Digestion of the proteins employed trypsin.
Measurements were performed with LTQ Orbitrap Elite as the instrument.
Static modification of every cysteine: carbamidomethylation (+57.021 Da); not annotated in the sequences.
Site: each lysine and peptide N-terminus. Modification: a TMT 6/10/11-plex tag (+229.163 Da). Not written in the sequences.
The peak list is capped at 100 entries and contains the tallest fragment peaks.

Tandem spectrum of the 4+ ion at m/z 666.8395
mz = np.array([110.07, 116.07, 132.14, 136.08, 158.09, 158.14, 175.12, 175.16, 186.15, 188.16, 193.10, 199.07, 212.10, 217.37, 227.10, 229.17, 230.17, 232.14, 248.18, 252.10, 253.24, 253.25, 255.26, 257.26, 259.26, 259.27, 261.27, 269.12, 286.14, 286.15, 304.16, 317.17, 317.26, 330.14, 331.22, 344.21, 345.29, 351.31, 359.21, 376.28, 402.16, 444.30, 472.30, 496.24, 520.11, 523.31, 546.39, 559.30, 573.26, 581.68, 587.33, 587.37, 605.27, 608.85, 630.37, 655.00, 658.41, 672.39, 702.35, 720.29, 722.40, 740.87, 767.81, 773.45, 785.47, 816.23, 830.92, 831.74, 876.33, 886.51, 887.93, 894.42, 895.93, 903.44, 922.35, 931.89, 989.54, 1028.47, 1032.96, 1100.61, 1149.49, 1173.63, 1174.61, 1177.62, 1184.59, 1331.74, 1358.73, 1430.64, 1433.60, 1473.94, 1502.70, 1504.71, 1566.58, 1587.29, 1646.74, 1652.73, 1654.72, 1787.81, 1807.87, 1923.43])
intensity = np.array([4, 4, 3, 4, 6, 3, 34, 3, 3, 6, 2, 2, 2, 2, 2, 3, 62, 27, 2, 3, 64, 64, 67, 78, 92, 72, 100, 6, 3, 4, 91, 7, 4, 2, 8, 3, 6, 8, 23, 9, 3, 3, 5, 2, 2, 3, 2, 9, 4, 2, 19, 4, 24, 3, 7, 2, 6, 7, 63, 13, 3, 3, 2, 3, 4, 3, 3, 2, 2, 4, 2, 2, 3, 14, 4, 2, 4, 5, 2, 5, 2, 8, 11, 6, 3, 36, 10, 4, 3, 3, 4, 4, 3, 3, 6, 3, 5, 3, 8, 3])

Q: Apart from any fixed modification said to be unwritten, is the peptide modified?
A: No modification to report.

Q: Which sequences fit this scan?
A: {"EIDDPNDKKSDDWDER": 0.99}

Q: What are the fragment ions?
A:
- y2, 304.16
- b4, 702.35
- cleaved tag, 230.17
- y1, 175.12
- y4, 605.27
- b1, 359.21
- b3, 587.33
- y5, 720.29
- a1, 331.22
- y1-NH3, 158.09
- b2, 472.30
- b7, 1028.47
- y2-H2O, 286.15
- y7, 922.35
- a2, 444.30
- y3-NH3, 402.16
- y12³⁺, 655.00

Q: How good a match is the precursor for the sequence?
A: Error +0.2 ppm vs. calculated m/z 666.8394.

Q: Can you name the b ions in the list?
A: b1, b2, b3, b4 and b7.